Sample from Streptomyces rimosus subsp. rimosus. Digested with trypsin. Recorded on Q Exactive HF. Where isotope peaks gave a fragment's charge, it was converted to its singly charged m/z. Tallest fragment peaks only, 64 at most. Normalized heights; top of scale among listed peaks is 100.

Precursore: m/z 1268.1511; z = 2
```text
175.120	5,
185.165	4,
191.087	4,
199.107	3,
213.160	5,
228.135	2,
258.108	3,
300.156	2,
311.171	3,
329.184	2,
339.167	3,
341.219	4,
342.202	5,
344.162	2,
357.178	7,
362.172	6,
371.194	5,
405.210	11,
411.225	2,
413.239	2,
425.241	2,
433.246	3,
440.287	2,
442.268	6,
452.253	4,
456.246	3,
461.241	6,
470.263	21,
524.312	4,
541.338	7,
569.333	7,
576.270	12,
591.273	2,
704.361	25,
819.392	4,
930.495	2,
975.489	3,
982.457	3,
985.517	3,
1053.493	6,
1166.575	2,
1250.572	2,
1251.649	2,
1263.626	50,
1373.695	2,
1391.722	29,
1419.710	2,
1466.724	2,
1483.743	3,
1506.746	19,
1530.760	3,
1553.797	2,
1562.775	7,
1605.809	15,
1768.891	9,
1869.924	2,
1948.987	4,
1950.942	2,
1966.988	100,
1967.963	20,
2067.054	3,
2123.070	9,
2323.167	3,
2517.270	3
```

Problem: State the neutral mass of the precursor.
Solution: The value is 2534.288 Da, the product of (m/z − 1.00728) and 2.

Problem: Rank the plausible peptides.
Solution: LVEAGVPTYVDKPIAYDLADTER, probability 99%

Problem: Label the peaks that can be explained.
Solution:
y17	1966.99
y11	1263.63
y12	1391.72
y6	704.36
b5	470.26
y13	1506.75
y14	1605.81
PTYVD internal	576.27
y3	405.21
y15	1768.89
y19	2123.07
b6	569.33
VEAG internal	357.18
a6	541.34
VPTY internal	461.24
y9	1053.49
PTY internal	362.17
a5	442.27
b3	342.20
b2	213.16
y1	175.12
y17-H2O	1948.99
b5-H2O	452.25
a2	185.17
y7	819.39
y17-NH3++	975.49
y21	2323.17
EAG internal	258.11
y8	982.46
PT internal	199.11
PTY-H2O internal	344.16
y10	1166.58
VEA internal	300.16
AGV internal	228.14
b4	413.24
y16	1869.92
y12-H2O	1373.70
b9	930.50
y5	591.27

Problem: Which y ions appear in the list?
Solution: y1, y3, y5, y6, y7, y8, y9, y10, y11, y12, y13, y14, y15, y16, y17, y19 and y21.

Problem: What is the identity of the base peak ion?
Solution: It is y17 at m/z 1966.988: the last 17 residues (PTYVDKPIAYDLADTER), charge 1+.

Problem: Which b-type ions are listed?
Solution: b2, b3, b4, b5, b6 and b9.